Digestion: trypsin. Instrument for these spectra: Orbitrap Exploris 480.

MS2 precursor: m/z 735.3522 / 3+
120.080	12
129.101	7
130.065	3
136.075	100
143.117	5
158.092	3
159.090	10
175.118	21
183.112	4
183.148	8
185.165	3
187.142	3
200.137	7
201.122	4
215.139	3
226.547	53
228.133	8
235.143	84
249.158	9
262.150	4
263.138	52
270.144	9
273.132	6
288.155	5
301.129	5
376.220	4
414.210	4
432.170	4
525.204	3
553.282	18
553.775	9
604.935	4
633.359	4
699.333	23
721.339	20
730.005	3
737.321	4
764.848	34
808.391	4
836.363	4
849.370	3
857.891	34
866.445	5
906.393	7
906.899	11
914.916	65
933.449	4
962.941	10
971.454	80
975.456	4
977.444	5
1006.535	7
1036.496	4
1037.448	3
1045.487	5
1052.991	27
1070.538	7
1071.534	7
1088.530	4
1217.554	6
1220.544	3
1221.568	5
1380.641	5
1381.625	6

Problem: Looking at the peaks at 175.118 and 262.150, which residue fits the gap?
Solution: Observed 87.032, residue mass 87.032, matched to serine (S).

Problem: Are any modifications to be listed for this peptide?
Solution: Yes. On the peptide: carbamidomethylation on C13.

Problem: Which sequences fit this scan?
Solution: VYLNWMYEIRDWC[Carbamidomethyl]ISR, near certain, 99%

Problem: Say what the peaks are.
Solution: 136.075 imm Y, 158.092 y1-17, 159.090 imm W, 175.118 y1, 183.112 IS-18 internal, 200.137 LN-28 internal, 201.122 IS internal, 228.133 LN internal, 235.143 a2, 262.150 y2, 263.138 b2, 273.132 NW-28 internal, 301.129 NW internal, 376.220 b3, 414.210 LNW internal, 432.170 NWM internal, 553.282 y8^2+, 699.333 y10^2+, 721.339 y5, 764.848 y11^2+, 836.363 y6, 849.370 y12-17^2+, 857.891 y12^2+, 906.393 b13-18^2+, 906.899 b13-17^2+, 914.916 y13^2+, 962.941 b14-18^2+, 971.454 y14^2+, 975.456 y7-17, 1052.991 y15^2+, 1088.530 y8-17, 1217.554 y9-17, 1380.641 y10-17

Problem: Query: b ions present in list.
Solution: b2 and b3.

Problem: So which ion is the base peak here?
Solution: Ion: imm Y. m/z: 136.075. Corresponds to the immonium ion of tyrosine.

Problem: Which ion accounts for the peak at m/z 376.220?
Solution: m/z 376.220 is b3: the first 3 residues (VYL), charge 1+.